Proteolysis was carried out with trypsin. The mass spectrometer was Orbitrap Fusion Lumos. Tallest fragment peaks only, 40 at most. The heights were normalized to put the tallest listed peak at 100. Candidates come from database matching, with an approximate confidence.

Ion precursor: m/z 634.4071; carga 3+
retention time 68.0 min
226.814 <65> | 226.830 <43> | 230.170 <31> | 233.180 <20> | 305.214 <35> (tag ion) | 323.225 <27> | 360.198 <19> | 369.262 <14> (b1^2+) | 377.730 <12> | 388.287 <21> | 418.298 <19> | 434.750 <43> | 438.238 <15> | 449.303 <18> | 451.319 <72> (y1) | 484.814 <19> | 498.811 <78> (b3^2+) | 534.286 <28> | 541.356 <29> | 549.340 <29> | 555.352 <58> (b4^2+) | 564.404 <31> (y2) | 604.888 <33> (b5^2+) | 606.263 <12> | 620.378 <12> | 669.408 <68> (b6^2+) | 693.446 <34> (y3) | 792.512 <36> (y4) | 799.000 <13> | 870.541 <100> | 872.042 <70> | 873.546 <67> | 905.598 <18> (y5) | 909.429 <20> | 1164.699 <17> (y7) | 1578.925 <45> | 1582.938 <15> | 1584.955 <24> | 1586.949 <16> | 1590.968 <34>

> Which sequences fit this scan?
[TMTpro]-K[TMTpro]MQIVELK[TMTpro]
Estimated confidence: 99%